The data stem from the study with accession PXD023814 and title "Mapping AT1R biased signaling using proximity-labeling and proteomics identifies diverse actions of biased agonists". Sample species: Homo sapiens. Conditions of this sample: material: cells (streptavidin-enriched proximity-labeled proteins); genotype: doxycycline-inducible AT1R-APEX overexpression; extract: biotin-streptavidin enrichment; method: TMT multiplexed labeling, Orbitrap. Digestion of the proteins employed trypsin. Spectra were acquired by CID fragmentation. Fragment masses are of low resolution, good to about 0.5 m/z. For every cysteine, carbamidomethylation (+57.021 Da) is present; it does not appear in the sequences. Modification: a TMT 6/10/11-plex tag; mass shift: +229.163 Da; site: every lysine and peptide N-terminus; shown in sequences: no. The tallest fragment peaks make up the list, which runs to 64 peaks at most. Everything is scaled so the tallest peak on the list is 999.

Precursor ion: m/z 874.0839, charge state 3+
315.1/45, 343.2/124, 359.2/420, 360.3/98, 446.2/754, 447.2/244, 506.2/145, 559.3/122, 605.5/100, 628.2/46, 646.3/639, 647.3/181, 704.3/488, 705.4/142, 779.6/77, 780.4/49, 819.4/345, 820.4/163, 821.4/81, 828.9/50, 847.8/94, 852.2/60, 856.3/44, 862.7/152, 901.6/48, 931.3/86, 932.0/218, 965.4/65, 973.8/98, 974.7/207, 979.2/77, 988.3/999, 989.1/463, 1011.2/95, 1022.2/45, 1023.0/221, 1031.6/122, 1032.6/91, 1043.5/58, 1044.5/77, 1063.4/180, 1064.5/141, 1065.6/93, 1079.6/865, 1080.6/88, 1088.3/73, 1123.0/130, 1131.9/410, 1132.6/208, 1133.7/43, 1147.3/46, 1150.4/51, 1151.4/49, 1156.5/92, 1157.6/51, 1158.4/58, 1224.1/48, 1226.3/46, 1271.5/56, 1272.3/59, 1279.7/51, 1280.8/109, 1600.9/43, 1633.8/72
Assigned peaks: y3 at 359.2, y4 at 446.2, y5 at 559.3, y6 at 646.3, y13 2+ at 779.6, y15 2+ at 901.6, b1 at 343.2, b2 at 506.2, b3 at 605.5, b4 at 704.3, b5 at 819.4, b7 at 1063.4, b9 at 1279.7, b13 2+ at 931.3, b14 2+ at 988.3, b15 2+ at 1031.6, b17 2+ at 1131.9, y6-H2O at 628.2, y8-H2O at 856.3, b8-H2O at 1132.6, b17-H2O 2+ or b17-NH3 2+ at 1123.0, y3 iso1 at 360.3, y4 iso1 at 447.2, y6 iso1 at 647.3, b4 iso1 at 705.4, b5 iso1 at 820.4, b7 iso1 at 1064.5, b8-H2O iso1 at 1133.7
Call: IYVVDPFSECCM(ox)DISLSPSR (confident, 99%)
Modifications: oxidation on M12 | Calculated mass: 2619.2222 Da | Mass error: +2.9 ppm | Intensity explained: 61% | Cleavages seen: 12 of 19 | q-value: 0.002 | Protein's organism: Homo sapiens | Precursor neutral mass: 2619.230 Da